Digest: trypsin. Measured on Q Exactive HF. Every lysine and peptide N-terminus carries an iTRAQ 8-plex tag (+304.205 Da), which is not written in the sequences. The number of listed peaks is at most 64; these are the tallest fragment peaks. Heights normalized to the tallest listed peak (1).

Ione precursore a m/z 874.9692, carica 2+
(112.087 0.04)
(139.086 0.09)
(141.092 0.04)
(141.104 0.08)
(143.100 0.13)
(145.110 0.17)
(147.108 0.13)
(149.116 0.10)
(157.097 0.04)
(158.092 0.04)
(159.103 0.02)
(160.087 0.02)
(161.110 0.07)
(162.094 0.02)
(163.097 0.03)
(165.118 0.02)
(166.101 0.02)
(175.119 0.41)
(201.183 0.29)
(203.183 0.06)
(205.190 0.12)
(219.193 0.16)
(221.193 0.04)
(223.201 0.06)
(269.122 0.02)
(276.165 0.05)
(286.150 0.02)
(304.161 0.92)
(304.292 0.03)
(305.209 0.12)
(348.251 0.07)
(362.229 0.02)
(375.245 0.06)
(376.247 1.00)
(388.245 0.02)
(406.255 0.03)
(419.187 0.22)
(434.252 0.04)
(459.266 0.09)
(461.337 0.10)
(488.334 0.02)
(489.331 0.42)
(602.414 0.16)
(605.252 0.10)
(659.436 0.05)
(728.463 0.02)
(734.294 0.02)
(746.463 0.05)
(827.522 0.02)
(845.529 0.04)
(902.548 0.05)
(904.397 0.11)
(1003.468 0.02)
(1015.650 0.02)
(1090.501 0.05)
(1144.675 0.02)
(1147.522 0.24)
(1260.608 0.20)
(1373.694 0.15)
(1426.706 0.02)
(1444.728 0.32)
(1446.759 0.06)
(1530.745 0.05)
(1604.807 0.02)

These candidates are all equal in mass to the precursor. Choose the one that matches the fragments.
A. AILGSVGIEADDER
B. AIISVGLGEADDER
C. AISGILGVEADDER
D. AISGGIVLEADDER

A fits best.

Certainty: 99%
Marked peaks: b1 (376.247), y2 (304.161), b2 (489.331), y1 (175.119), y11 (1147.522), y3 (419.187), y12 (1260.608), b3 (602.414), y13 (1373.694), y8 (904.397), a2 (461.337), y5 (605.252), a1 (348.251), b5 (746.463), b4 (659.436), y10 (1090.501), b7 (902.548), b6 (845.529), y1-NH3 (158.092), immonium R-NH3 (112.087), int VG (157.097), b6-H2O (827.522), y2-H2O (286.150), b5-H2O (728.463), y6 (734.294), y9 (1003.468), b8 (1015.650), b9 (1144.675)